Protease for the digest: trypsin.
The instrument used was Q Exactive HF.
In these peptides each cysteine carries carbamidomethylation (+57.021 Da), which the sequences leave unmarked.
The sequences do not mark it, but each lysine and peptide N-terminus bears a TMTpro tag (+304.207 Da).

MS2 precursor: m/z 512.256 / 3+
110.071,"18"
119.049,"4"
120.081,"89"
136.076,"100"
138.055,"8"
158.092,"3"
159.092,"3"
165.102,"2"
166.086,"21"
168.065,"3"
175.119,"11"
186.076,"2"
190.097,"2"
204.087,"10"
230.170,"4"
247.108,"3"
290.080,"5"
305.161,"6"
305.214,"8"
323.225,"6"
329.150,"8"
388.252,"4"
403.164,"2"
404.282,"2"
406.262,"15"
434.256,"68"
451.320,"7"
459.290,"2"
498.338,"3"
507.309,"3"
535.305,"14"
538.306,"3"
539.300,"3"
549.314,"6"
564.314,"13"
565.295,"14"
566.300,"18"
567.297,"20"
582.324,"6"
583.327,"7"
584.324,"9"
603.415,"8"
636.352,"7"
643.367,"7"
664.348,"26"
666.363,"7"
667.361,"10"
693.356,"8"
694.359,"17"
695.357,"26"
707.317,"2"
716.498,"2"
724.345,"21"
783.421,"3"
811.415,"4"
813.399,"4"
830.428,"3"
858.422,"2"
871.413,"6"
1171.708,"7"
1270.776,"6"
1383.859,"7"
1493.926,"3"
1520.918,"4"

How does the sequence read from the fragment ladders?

Precursor m/z 512.256, charge 3+, neutral mass 1533.746 Da.

Reading the y ions from the C-terminus, with water plus a proton (19.018) as the start:
y1 175.119: +156.101 = R
y ion 564.314: +389.195 = an unread stretch
y ion 724.345: +160.031 = C(+57.02)
y ion 871.413: +147.068 = F
From the end of the y ladder to the whole peptide (MH+): 663.34 = an unread stretch

Beginning at a proton (1.007), read the b ions from the N-terminus:
b1 406.262: +405.255 = T with the terminal +304.21
b2 535.305: +129.043 = E
b3 664.348: +129.043 = E
b4 811.415: +147.067 = F

Together the steps give TEEFC<gap 389.195>R, with each open stretch written as its mass.

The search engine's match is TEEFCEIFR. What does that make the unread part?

EIF accounts for the 389.195 gap (calc. 389.195).
The peptide's calculated mass is 1533.746 Da.

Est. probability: 99%
Ion assignments: 120.081 -> immonium F; 158.092 -> y1-NH3+; 175.119 -> y1+; 305.161 -> y2-NH3+; 305.214 -> cleaved tag; 403.164 -> internal CEI; 406.262 -> b1+; 507.309 -> a2+; 535.305 -> b2+; 564.314 -> y4+; 636.352 -> a3+; 664.348 -> b3+; 707.317 -> y5-NH3+; 724.345 -> y5+; 783.421 -> a4+; 811.415 -> b4+; 871.413 -> y6+